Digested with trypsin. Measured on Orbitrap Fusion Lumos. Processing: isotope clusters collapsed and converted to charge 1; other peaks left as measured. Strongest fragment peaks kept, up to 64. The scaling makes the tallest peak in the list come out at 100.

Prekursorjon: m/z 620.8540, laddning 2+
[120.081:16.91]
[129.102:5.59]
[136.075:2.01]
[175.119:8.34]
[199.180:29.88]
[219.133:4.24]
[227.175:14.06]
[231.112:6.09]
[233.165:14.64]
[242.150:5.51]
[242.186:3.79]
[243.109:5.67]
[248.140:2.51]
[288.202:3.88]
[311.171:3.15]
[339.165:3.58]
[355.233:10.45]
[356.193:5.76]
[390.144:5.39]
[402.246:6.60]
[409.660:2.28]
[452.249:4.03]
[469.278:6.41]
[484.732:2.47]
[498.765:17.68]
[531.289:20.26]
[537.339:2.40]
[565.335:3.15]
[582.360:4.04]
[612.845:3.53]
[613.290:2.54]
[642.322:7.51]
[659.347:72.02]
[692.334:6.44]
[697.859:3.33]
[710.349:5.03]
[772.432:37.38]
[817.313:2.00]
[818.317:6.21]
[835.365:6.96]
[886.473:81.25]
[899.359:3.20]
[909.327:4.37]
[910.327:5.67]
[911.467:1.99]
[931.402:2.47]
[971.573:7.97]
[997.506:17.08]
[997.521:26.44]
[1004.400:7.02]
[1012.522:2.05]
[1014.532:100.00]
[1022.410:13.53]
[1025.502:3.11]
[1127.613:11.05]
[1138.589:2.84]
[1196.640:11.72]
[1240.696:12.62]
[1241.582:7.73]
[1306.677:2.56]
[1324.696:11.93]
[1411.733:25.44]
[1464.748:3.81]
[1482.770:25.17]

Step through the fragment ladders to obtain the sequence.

Neutral mass 1239.693 Da (precursor m/z 620.8540, 2+).

We read the y series from the C-terminus, starting from water plus a proton (19.018):
y1 175.119: +156.101 = R
y2 288.202: +113.083 = L/I
y3 402.246: +114.044 = N
y4 531.289: +129.043 = E
y5 659.347: +128.058 = Q
y6 772.432: +113.085 = L/I
y7 886.473: +114.041 = N
y8 1014.532: +128.059 = Q
y9 1127.613: +113.081 = L/I
From the final y ion to the full peptide (MH+): 113.09 = L/I

b series from the N-terminal end, starting value H+ (1.007):
b2 227.175: +226.168 = a gap consistent with L/I + L/I
b3 355.233: +128.058 = Q
b4 469.278: +114.045 = N
b5 582.360: +113.082 = L/I

For the matched peptide, LLQNIQENIR, the calculated mass is 1239.694 Da. Caveat: nothing in these steps tells L from I.

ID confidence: confident, 99%
Matched peaks:
175.119 y1
199.180 a2
227.175 b2
242.150 LQ internal
243.109 QN internal
288.202 y2
355.233 b3
356.193 LQN internal
402.246 y3
452.249 b4-NH3
469.278 b4
498.765 y8-H2O++
531.289 y4
565.335 b5-NH3
582.360 b5
642.322 y5-NH3
659.347 y5
772.432 y6
886.473 y7
997.506 y8-NH3
1014.532 y8
1127.613 y9
1240.696 prec